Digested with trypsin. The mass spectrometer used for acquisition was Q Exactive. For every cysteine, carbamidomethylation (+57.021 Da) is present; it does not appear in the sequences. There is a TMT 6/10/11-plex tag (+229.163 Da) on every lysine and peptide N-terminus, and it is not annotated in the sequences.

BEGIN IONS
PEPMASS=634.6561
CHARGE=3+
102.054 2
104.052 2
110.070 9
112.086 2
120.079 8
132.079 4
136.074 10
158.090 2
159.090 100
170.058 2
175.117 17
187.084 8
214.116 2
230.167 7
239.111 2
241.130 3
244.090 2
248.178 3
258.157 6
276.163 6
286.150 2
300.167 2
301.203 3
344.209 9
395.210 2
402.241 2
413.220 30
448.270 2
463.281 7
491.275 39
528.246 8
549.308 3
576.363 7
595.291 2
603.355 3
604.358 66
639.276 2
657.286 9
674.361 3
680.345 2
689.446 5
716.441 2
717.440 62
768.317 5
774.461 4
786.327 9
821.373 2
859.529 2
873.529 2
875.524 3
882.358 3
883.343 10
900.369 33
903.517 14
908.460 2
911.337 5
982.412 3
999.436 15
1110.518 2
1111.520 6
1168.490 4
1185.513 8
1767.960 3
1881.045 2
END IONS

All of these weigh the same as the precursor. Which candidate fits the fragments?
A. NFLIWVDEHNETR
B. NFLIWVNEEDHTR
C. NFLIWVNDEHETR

Choice B (NFLIWVNEEDHTR). Matched b and y ion counts: 10 for A, 14 for B and 11 for C.

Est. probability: 0.99
Peak identities: 159.090 imm W, 604.358 b3, 717.440 b4, 491.275 b2, 900.369 y7, 413.220 y3, 175.117 y1, 999.436 y8, 903.517 b5, 883.343 y7-NH3, 657.286 y5, 344.209 b1, 786.327 y6, 110.070 imm H, 528.246 y4, 120.079 imm F, 1185.513 y9, 230.167 intact tag, 576.363 a3, 463.281 a2, 258.157 internal WV-CO, 276.163 y2, 689.446 a4, 768.317 y6-H2O, 1168.490 y9-NH3, 882.358 y7-H2O, 875.524 a5, 982.412 y8-NH3, 102.054 imm E, 286.150 internal WV, 244.090 internal NE, 639.276 y5-H2O, 214.116 internal VN, 158.090 y1-NH3, 112.086 imm R-NH3, 300.167 internal IW, 395.210 y3-H2O, 239.111 internal HT